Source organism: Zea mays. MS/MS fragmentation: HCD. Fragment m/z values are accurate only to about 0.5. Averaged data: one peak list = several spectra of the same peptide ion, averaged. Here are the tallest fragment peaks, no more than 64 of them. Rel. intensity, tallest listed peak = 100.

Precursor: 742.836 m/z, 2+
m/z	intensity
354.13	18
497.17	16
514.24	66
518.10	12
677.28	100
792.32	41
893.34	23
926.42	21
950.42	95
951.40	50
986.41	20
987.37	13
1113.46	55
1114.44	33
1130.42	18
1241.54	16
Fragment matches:
* 677.28 = y5
* 950.42 = y8
* 514.24 = y4
* 1113.46 = y9
* 951.40 = y8 isotope
* 792.32 = y6
* 1114.44 = y9 isotope
* 893.34 = y7
* 354.13 = b3-H2O
* 1241.54 = y10
* 497.17 = y4-NH3
* 518.10 = b4-NH3
Likeliest peptide: QDQYGTDYPLER
Confidence in the match: 0.99
Formula: C64H93N17O24
Monoisotopic mass: 1483.6579 Da
Backbone bonds with an ion: 7 of 11
Stretches of unproven order: Q1-D2, P9-R12